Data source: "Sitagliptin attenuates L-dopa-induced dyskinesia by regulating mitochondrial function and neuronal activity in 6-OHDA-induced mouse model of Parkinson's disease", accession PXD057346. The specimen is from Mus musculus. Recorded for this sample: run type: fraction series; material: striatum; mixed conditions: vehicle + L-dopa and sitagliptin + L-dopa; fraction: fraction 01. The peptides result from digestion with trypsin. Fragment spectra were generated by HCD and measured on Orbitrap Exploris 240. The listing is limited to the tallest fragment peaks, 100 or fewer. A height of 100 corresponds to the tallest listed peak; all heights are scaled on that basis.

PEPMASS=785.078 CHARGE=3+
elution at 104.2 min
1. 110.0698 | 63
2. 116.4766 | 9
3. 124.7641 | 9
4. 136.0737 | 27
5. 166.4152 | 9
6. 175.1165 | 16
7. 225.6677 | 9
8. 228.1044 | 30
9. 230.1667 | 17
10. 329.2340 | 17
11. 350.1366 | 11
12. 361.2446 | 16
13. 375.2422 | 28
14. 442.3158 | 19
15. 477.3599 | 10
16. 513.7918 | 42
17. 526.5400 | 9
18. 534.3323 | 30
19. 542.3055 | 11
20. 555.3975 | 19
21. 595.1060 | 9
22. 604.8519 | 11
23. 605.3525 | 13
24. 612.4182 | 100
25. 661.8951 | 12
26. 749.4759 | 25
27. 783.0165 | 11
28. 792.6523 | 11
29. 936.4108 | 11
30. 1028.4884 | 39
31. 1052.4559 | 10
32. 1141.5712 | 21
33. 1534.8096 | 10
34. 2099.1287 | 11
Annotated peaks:
- imm(H), 110.0698
- imm(Y), 136.0737
- y1, 175.1165
- tag ion, 230.1667
- b1, 329.2340
- b5++, 375.2422
- b2, 442.3158
- b7++, 513.7918
- y4, 534.3323
- b3, 555.3975
- b4, 612.4182
- b5, 749.4759
- y8, 1028.4884
- y9, 1141.5712
Assignment: (tmt)-VILGHYNWLSYEDVFIR
ID confidence: very strong, 99%
Modified residues: a TMT 6/10/11-plex tag on the N-terminus
Chemical formula: C110[13C]4H166N25[15N]O28
Intensity explained: 67%
Protein: Fatty acid CoA ligase Acsl3 (Acsl3, Q9CZW4)
Observed mass: 2352.212 Da
Order not shown by the fragments: Y6-N7, S10-D13, V14-I16